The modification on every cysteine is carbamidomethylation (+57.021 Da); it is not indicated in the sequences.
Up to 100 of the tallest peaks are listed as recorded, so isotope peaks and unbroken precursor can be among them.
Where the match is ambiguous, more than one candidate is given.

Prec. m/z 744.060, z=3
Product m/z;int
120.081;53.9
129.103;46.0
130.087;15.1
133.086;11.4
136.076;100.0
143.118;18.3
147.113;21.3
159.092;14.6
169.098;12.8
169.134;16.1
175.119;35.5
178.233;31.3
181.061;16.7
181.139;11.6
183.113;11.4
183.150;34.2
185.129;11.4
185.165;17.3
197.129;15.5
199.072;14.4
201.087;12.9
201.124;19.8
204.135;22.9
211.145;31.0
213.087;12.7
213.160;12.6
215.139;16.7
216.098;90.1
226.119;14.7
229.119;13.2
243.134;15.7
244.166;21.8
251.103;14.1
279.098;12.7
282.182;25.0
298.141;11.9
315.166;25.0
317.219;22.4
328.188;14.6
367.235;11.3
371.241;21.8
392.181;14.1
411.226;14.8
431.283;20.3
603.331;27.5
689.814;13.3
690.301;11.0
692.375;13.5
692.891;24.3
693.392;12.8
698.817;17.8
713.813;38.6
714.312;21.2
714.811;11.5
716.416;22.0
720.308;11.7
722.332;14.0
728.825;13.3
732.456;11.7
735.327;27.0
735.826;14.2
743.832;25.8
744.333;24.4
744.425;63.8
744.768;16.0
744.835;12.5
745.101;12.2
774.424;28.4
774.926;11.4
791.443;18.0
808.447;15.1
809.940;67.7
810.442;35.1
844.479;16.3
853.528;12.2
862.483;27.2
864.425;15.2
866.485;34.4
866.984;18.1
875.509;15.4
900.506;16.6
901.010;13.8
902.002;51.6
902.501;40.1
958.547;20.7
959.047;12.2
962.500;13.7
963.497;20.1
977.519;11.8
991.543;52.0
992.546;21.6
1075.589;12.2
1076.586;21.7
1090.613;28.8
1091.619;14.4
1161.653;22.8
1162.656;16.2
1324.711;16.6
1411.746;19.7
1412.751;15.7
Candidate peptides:
1. SQVLDYLSYAVFQLGDLHR(+6.02) - 0.99
Modifications: a heavy SILAC label on R19 | Molecular formula: C96[13C]6H154N26O30 | Matched intensity: 29% | Backbone bonds with an ion: 12 of 18 | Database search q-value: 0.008 | Protein: Prolyl 4-hydroxylase subunit alpha-2 (P4HA2, O15460) | Taxon: Homo sapiens
Marked peaks: [(136.076, "imm. Y"), (216.098, "b2"), (120.081, "imm. F"), (991.543, "y8"), (1090.613, "y9"), (603.331, "y5"), (315.166, "b3"), (1161.653, "y10"), (716.416, "y6"), (992.546, "y8 isotope"), (431.283, "y3"), (1411.746, "y12"), (1324.711, "y11"), (844.479, "y7"), (1162.656, "y10 isotope"), (1412.751, "y12 isotope"), (411.226, "b4-NH3"), (328.188, "int(VLD)"), (1091.619, "y9 isotope"), (199.072, "b2-NH3"), (392.181, "int(LDY)"), (298.141, "b3-NH3"), (181.139, "y1")]

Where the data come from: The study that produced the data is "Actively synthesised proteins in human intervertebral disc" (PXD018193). organism=Homo sapiens. Conditions of this sample: material: nucleus pulposus; clinical group: adolescent idiopathic scoliosis (young, non-degenerated); treatment: ex vivo explant culture with heavy arginine and lysine in hypoxia (1% oxygen); time: 7 days; medium: arginine- and lysine-free alpha-MEM with 10% dialysed FBS, Arg6 and Lys4. The digesting enzyme was trypsin. Fragmentation by HCD; spectra measured on Orbitrap Fusion Lumos.